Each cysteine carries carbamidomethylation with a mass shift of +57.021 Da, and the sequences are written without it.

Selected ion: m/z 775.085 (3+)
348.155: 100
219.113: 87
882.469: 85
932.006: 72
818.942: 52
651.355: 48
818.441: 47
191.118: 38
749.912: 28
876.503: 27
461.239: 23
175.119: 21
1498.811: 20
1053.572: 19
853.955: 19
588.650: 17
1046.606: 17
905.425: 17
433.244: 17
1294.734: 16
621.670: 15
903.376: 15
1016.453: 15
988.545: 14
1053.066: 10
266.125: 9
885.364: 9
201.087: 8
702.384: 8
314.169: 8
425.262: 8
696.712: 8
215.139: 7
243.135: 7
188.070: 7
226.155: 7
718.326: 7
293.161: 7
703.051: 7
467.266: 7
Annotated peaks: 175.12 is y_1 +R | 425.26 is y_3 +HI | 651.36 is y_5 +PE | 876.50 is y_7 +PK | 467.27 is y_8²⁺ +G | 1046.61 is y_9 +I | 1294.73 is y_11 +TF | 1498.81 is y_13 +GF | 749.91 is y_13²⁺ | 818.44 is y_14²⁺ +H | 853.96 is y_15²⁺ +A | 882.47 is y_16²⁺ +G | 932.01 is y_17²⁺ +V | 988.55 is y_18²⁺ +I | 1053.07 is y_19²⁺ +E | 702.38 is y_19³⁺ | 219.11 is b_2 +FA | 348.16 is b_3 +E | 461.24 is b_4 +I | 191.12 is a_2 | 433.24 is a_4 | 201.09 is internal-AE | 215.14 is internal-EI-CO | 226.16 is internal-PK | 243.14 is internal-EI | 266.13 is internal-GAH | 314.17 is internal-AEI | 818.94 is y_14²⁺ 13C | 1053.57 is y_19²⁺ 13C
Proposed sequence: FAEIVGAHGFTFIGPKPEHIR 99%
Elemental formula: C110H163N29O27
Matched intensity: 87%
Backbone bonds with an ion: 14 of 20
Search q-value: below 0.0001
Protein match: Biotin carboxylase (CCNA_01961, A0A0H3CAS3)
Protein positions: 91-111
Species: Caulobacter vibrioides
Observed mass: 2322.233 Da
Residues the ladder does not order: F1-A2, G9-F10, T11-F12, P15-K16, P17-E18, H19-I20

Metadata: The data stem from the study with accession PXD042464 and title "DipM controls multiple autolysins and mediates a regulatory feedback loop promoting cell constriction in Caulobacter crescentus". Organism of origin: Caulobacter vibrioides. Conditions of this sample: strain: NA1000 derivative; material: cells; extract: anti-FLAG co-immunoprecipitation after formaldehyde crosslinking. The protease used was trypsin. Run on Q Exactive Plus, fragmented with HCD.